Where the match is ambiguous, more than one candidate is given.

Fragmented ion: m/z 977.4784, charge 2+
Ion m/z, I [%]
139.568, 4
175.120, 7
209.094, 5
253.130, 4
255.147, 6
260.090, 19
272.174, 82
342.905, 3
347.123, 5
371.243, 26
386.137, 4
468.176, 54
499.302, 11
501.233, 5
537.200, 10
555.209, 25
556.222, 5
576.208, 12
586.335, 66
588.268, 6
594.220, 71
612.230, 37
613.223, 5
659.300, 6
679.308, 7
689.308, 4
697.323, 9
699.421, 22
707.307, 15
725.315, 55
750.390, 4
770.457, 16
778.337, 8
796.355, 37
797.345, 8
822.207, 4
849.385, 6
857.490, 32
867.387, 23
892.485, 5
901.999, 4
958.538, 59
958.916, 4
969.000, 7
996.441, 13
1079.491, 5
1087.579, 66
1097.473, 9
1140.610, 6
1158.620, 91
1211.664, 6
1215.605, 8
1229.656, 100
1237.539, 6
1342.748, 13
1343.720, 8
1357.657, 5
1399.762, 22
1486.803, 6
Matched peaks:
175.12	y1
209.09	b2
255.15	y2-NH3
260.09	int(SGD)
272.17	y2
347.12	int(SGDS)
371.24	y3
468.18	b5
499.30	y4
537.20	b6-H2O
555.21	b6
586.34	y5
594.22	b7-H2O
612.23	b7
697.32	a8
699.42	y6
707.31	b8-H2O
725.32	b8
770.46	y7
778.34	b9-H2O
796.36	b9
849.39	b10-H2O
857.49	y8
867.39	b10
958.54	y9
996.44	b11
1087.58	y10
1097.47	b12
1140.61	y11-H2O
1158.62	y11
1229.66	y12
1237.54	b14-H2O
1342.75	y13
1399.76	y14
1486.80	y15
Shortlist:
1. (pyro)-QPSGDSGLAAETSAISQVPR, probability 99%
Modified residues: cyclisation to pyroglutamate on the N-terminus
Formula: C81H132N24O32
Theoretical neutral mass: 1952.9439 Da
Intensity explained: 89%
Bond coverage: 16 of 19
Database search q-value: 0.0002
Protein match: Isoform 2 of B-cell CLL/lymphoma 7 protein family member A (BCL7A, Q4VC05-2)
Protein positions: 171-190
Protein's organism: Homo sapiens
Precursor neutral mass: 1952.942 Da
Residues the ladder does not order: Q1-P2, S3-D5

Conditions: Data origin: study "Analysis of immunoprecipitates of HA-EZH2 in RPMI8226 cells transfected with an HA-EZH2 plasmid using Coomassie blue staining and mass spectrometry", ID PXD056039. Sample species: Homo sapiens. The study seeks proteins that interact with EZH2 in the multiple myeloma cell line RPMI8226. Cells transfected with HA-tagged EZH2 were immunoprecipitated with an anti-HA antibody, the precipitate separated by SDS-PAGE, and stained bands analysed by LC-MS/MS; the two runs appear to be search results for bands containing EZH2 and AP2alpha. Recorded for this sample: strain: RPMI8226; material: myeloma cell line immunoprecipitate; genotype: transfected with HA-EZH2 plasmid; treatment: anti-HA immunoprecipitation (bait HA-EZH2); extract: anti-HA immunoprecipitate, SDS-PAGE gel band, trypsin digest. Enzyme: trypsin. Fragmentation was carried out by HCD, with LTQ Orbitrap as the instrument.